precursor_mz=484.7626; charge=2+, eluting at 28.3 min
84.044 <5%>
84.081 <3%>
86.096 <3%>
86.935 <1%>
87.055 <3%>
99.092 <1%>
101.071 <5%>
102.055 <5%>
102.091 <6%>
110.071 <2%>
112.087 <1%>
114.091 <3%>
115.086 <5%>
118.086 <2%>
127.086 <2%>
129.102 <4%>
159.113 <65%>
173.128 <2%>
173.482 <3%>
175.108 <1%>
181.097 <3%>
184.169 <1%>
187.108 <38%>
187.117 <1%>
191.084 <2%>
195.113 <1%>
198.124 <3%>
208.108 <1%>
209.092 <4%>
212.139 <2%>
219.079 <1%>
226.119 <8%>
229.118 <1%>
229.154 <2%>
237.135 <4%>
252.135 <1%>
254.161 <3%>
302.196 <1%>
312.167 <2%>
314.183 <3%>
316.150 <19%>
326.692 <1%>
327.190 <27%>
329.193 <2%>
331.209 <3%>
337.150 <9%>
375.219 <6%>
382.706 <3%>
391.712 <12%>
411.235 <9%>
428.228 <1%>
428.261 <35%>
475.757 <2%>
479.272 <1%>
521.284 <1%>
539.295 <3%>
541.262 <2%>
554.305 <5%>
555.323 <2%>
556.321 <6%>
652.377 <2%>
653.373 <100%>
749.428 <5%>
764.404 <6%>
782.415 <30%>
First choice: SVEPQPRGV
Match confidence: confident
Also possible: none close
Monoisotopic mass: 967.5087 Da
Precursor mass error: +2.0 ppm
Cleavages seen: 7 of 8
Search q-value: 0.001
Protein match: Zinc finger and SCAN domain-containing protein 29 (ZSCAN29, Q8IWY8)
Position in protein: 137-145
Taxon: Homo sapiens
Observed mass: 967.511 Da
Order taken from the database: S1-V2
Annotation:
Imm-E-H2O 84.044
Imm-Q 101.071
Imm-E 102.055
Imm-R-NH3 112.087
y1 118.086
a2 159.113
y2 175.108
b2 187.108
internal PQ-CO 198.124
internal PQ 226.119
internal VE 229.118
internal PR 254.161
y3-NH3 314.183
b3 316.150
y6 2+ 327.190
y3 331.209
y7-H2O 2+ 382.706
y7 2+ 391.712
y4-NH3 411.235
y4 428.261
precursor-H2O 2+ 475.757
internal PQPR 479.272
y5-NH3 539.295
b5 541.262
y5 556.321
y6 653.373
y7-H2O 764.404
y7 782.415

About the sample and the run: This one is from Homo sapiens. Sample conditions: run type: fraction series; strain: SK-N-MC expressing HLA-A*02:01; material: cells; health: Ewing sarcoma; treatment: interferon gamma; dose: 100 IU/mL; time: 24 h; extract: HLA class I peptides (bb7.2 immunoprecipitation); fraction: 10. Undigested sample; no protease applied. Instrument: Orbitrap Fusion, HCD.